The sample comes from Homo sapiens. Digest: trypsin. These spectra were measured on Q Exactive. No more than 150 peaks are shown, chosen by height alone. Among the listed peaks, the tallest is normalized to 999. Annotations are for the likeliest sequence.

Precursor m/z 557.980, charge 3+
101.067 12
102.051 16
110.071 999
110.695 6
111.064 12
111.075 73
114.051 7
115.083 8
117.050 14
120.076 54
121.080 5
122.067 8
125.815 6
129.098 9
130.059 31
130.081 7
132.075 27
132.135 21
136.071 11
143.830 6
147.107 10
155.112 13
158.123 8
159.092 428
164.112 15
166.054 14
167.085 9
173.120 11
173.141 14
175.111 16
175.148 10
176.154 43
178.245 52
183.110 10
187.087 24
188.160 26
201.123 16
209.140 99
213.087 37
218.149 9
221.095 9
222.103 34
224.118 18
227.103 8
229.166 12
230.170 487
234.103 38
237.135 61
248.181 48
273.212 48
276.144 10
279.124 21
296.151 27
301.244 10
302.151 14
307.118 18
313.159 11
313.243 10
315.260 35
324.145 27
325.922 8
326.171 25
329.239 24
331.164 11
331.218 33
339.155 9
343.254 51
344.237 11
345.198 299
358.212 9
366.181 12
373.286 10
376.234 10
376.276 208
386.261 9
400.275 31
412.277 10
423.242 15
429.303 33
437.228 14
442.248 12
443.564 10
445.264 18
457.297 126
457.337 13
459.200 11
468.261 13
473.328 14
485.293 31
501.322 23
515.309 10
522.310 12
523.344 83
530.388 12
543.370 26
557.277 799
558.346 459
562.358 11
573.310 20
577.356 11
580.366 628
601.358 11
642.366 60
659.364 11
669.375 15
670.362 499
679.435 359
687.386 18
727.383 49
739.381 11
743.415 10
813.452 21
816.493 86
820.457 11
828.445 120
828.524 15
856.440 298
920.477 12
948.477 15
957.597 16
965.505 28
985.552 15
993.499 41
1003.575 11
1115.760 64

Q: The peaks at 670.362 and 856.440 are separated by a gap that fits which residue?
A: The gap equals 186.078 and corresponds to tryptophan (W), which has a residue mass of 186.079.

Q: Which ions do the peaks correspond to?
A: 376.276 (y1 +K[TMT6plex]) | 523.344 (y2 +F) | 580.366 (y3 +G) | 679.435 (y4 +V) | 816.493 (y5 +H) | 345.198 (b1 +[TMT6plex]-D) | 442.248 (b2 +P) | 670.362 (b4 +DI) | 856.440 (b5 +W) | 993.499 (b6 +H) | 562.358 (y3-H2O) | 985.552 (y6-NH3) | 642.366 (a4) | 828.445 (a5) | 965.505 (a6) | 209.140 (internal HV-CO) | 213.087 (internal PD) | 237.135 (internal HV) | 296.151 (internal WH-CO) | 324.145 (internal WH) | 326.171 (internal PDI) | 437.228 (internal IWH) | 110.071 (imm H) | 159.092 (imm W) | 230.170 (cleaved tag) | 111.075 (imm H isotope)

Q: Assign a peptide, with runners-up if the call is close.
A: [TMT6plex]-DPDIWHVGFK[TMT6plex]
Estimated probability: 0.99

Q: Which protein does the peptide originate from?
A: Alpha-ketoglutarate-dependent dioxygenase FTO (FTO, Q9C0B1), residues 266 to 275.

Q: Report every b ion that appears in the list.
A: b1, b2, b4, b5 and b6.

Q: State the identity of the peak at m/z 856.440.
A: m/z 856.440 is identified as b5, representing the first 5 residues (DPDIW), charge 1+.